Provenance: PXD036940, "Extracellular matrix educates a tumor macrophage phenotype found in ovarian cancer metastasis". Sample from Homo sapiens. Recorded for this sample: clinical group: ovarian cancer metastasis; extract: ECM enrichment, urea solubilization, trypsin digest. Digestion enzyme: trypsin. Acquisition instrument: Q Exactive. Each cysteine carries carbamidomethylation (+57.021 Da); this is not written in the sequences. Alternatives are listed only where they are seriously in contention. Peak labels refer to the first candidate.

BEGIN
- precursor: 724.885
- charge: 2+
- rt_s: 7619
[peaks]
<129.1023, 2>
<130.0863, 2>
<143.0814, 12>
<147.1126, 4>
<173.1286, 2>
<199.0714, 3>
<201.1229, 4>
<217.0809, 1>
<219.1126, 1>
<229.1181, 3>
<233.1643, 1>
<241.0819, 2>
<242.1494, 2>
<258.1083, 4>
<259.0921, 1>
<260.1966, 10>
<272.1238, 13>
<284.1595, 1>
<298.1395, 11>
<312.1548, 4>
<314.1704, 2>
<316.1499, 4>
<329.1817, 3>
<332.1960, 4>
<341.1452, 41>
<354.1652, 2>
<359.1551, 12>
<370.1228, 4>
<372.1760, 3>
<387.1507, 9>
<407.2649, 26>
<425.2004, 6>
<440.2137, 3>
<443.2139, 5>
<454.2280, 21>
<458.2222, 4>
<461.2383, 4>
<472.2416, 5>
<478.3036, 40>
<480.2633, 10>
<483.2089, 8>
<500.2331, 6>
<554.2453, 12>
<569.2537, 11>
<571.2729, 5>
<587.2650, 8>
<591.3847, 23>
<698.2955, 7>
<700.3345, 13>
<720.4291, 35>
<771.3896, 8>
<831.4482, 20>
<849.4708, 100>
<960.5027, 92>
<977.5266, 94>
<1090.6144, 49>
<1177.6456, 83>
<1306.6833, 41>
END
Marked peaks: y1 +K = 147.1126; y2 +L = 260.1966; y3 +F = 407.2649; y4 +A = 478.3036; y5 +I = 591.3847; y6 +E = 720.4291; y7 +E = 849.4708; y8 +Q = 977.5266; y9 +L = 1090.6144; y10 +S = 1177.6456; y11 +E = 1306.6833; b1 +[+43.0058]-V = 143.0814; b2 +E = 272.1238; b3 +S = 359.1551; b4 +L = 472.2416; y1-H2O = 129.1023; y1-NH3 = 130.0863; y8-NH3 = 960.5027; y8-H2O²⁺ = 480.2633; b3-H2O = 341.1452; b4-H2O = 454.2280; int. SL-CO = 173.1286; int. ES-H2O = 199.0714; int. SL = 201.1229; int. ES = 217.0809; int. AF = 219.1126; int. EE-H2O = 241.0819; int. LQ = 242.1494; int. QE = 258.1083; int. EE = 259.0921; int. EIA = 314.1704; int. SLQ = 329.1817; int. IAF = 332.1960; int. EEI-H2O = 354.1652; int. EEI = 372.1760; int. QEE = 387.1507; int. EEIA = 443.2139; int. ESLQ = 458.2222; int. EIAF = 461.2383; int. LQEE = 500.2331
Suggested sequence: [+43.0058]-VESLQEEIAFLK
Probability correct: 85%
Lower-ranked matches: n/a
Calculated mass: 1447.7559 Da
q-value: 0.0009
Protein: Vimentin (VIM, P08670)
Position in protein: 224-235
Precursor neutral mass: 1447.755 Da
Residues the ladder does not order: none